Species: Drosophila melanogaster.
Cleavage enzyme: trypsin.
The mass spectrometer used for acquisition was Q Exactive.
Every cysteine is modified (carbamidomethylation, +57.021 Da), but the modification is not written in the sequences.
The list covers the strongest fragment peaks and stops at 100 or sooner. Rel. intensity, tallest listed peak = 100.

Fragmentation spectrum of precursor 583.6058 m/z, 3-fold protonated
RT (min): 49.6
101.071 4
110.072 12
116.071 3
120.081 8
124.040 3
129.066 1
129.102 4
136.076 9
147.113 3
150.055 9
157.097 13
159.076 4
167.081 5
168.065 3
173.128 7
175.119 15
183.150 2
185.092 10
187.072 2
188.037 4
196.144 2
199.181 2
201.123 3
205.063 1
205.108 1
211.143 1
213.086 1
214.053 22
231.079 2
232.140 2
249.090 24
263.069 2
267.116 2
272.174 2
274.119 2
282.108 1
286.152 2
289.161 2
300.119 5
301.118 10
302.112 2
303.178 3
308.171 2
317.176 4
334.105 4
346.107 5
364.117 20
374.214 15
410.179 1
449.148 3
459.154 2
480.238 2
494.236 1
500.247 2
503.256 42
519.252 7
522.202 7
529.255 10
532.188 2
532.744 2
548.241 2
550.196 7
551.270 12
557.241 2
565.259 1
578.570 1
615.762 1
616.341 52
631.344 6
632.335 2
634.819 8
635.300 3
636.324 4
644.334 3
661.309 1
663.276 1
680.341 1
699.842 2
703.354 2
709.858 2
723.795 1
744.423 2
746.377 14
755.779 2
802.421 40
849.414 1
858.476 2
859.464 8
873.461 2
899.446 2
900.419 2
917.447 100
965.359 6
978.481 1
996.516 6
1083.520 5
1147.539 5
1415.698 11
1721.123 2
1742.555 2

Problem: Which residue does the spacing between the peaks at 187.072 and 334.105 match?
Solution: The two peaks differ by 147.033; this matches methionine (M) with oxidation, residue mass 147.035.

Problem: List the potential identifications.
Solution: DAM[Oxidation]FSGQHINITENR, probability 99%

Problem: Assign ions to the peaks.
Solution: {"175.119": "y1", "746.377": "y6", "110.072": "immonium H", "1415.698": "y12", "634.819": "y11++", "859.464": "y7", "120.081": "immonium F", "550.196": "b5-H2O", "519.252": "y4", "996.516": "y8", "101.071": "immonium Q", "334.105": "b3", "159.076": "a2", "187.072": "b2", "289.161": "y2", "632.335": "y5", "699.842": "y12-NH3++"}
Probably co-isolated: TM[Oxidation]DWIEAQR, charge 2, m/z 583.27; its peaks: b2 249.090, y2 303.178, b3 364.117, y3 374.214, y4 503.256, y5 616.341, b5 663.276, y6 802.421, y7 917.447